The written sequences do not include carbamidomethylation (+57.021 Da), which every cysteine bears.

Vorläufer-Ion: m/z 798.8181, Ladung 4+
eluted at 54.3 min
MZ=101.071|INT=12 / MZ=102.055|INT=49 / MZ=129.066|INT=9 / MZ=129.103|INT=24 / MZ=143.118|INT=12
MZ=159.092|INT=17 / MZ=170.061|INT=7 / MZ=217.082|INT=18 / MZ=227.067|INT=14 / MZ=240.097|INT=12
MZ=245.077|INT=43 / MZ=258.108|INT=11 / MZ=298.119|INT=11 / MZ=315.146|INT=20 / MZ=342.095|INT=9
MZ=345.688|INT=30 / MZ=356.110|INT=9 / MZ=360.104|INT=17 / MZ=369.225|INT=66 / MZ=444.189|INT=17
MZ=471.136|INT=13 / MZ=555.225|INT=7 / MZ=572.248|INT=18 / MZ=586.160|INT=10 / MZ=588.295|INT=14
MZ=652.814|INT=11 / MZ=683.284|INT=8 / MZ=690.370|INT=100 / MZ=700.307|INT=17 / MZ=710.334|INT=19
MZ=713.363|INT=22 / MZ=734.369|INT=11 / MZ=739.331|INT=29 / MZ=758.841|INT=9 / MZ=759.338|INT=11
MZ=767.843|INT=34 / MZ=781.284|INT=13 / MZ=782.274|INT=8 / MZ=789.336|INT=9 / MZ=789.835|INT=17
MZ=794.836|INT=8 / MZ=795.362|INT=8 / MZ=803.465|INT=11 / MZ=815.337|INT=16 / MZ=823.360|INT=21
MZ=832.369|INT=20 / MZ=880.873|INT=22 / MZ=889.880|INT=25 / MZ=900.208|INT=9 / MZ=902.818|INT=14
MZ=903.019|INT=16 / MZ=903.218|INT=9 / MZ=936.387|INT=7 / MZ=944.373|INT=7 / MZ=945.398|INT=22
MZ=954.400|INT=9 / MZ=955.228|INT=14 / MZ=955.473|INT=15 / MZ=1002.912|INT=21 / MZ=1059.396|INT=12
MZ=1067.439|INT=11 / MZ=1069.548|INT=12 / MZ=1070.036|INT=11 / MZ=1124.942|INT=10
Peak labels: [(369.225, "y3+ +PPR"), (690.370, "y6+ +PSH"), (345.688, "y6++"), (803.465, "y7+ +I"), (588.295, "y10++ +DEQ"), (652.814, "y11++ +E"), (710.334, "y12++ +D"), (758.841, "y13++ +D[Dehydrated]"), (823.360, "y14++ +E"), (880.873, "y15++ +D"), (945.398, "y16++ +E"), (1002.912, "y17++ +D"), (1067.439, "y18++ +E"), (1124.942, "y19++ +D"), (315.146, "b2+ +WQ"), (444.189, "b3+ +E"), (572.248, "b4+ +Q"), (700.307, "b5+ +Q"), (815.337, "b6+ +D"), (944.373, "b7+ +E"), (1059.396, "b8+ +D"), (936.387, "y16-H2O++"), (298.119, "b2-NH3+"), (555.225, "b4-NH3+"), (683.284, "b5-NH3+"), (217.082, "internal DE-CO"), (227.067, "internal ED[Dehydrated]"), (240.097, "internal QE-H2O"), (245.077, "internal DE"), (258.108, "internal QE"), (342.095, "internal DED[Dehydrated]"), (360.104, "internal DED"), (471.136, "internal EDED[Dehydrated]"), (101.071, "imm. Q"), (102.055, "imm. E"), (159.092, "imm. W"), (759.338, "y13++ isotope")]
Rank 1: WQEQQDEDEDEDED[Dehydrated]DEDEQIPSHPPR, probability 25%; else WQEQQDEDED[Dehydrated]EDEDDEDEQIPSHPPR, probability 20%; else WQEQQDEDEDEDE[Dehydrated]DDEDEQIPSHPPR, probability 15%; else WQEQQDEDEDED[Dehydrated]EDDEDEQIPSHPPR, probability 15%
The site of the modification is ambiguous.

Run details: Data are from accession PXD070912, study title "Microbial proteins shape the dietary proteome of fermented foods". Recorded for this sample: material: tempeh; extract: SDS lysate, S-Trap tryptic peptides. The proteins had been digested by trypsin. Acquisition details: instrument Orbitrap Exploris 480, fragmentation HCD.